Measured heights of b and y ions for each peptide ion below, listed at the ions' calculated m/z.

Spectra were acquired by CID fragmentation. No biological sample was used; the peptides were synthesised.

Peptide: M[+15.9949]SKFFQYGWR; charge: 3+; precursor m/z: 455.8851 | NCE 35
175.119		4 y1
181.103		1 y2++
182.088		1 b3++
209.614		3 y3++
235.075		3 b2
255.623		1 b4++
291.145		17 y4++
329.157		3 b5++
355.174		7 y5++
361.198		16 y2
363.170		3 b3
393.186		55 b6++
418.220		74 y3
428.709		40 y6++
474.718		17 b7++
502.243		2 y7++
503.229		4 b8++
510.238		2 b4
566.290		11 y8++
581.283		100 y4
596.268		2 b9++
609.806		13 y9++
657.307		7 b5
709.342		4 y5
785.365		17 b6
856.410		1 y6
948.428		1 b7
1003.478		1 y7
1005.450		1 b8

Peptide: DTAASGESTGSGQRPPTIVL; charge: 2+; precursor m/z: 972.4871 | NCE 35
288.119		1 b3
344.254		1 y3
359.156		1 b4
445.302		1 y4
446.188		2 b5
503.210		1 b6
542.355		1 y5
562.825		1 y11++
613.349		1 y12++
632.252		6 b7
639.408		68 y6
653.287		1 b14++
656.865		1 y13++
719.284		3 b8
721.386		1 y14++
749.897		1 y15++
750.340		1 b16++
793.413		6 y16++
795.509		22 y7
800.864		6 b17++
820.332		6 b9
828.931		4 y17++
857.406		78 b18++
864.450		3 y18++
877.353		3 b10
906.940		100 b19++
914.974		5 y19++
923.567		4 y8
964.385		4 b11
980.589		15 y9
1021.407		2 b12
1067.621		7 y10
1124.642		14 y11
1149.465		14 b13
1225.690		9 y12
1305.567		79 b14
1312.722		12 y13
1402.619		1 b15
1441.765		2 y14
1498.786		5 y15
1499.672		2 b16
1585.818		3 y16
1600.720		3 b17
1656.855		1 y17
1713.804		1 b18

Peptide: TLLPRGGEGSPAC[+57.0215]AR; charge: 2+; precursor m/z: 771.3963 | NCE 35
246.156		3 y2
328.223		2 b3
348.214		1 b7++
406.187		8 y3
424.190		1 y8++
425.276		3 b4
441.246		2 b9++
477.224		5 y4
481.211		6 y10++
533.288		4 b11++
574.277		27 y5
581.377		22 b5
607.788		56 y12++
638.398		10 b6
648.822		7 b13++
661.309		9 y6
664.330		17 y13++
684.340		7 b14++
695.420		6 b7
718.330		100 y7
720.872		6 y14++
824.462		62 b8
847.373		5 y8
881.484		6 b9
904.394		14 y9
961.416		71 y10
968.516		38 b10
1065.569		1 b11
1136.606		20 b12
1214.569		2 y12
1296.636		5 b13
1367.674		16 b14
1440.738		1 y14

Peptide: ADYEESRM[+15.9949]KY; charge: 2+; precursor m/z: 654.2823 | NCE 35
310.176		4 y2
350.135		7 b3
415.197		1 y6++
426.180		2 b7++
457.212		5 y3
479.177		3 b4
479.719		14 y7++
561.250		100 y8++
563.745		49 b9++
608.220		8 b5
613.313		26 y4
618.764		15 y9++
695.252		2 b6
700.345		16 y5
829.387		18 y6
851.353		8 b7
958.430		6 y7
998.388		9 b8
1121.493		1 y8
1126.483		4 b9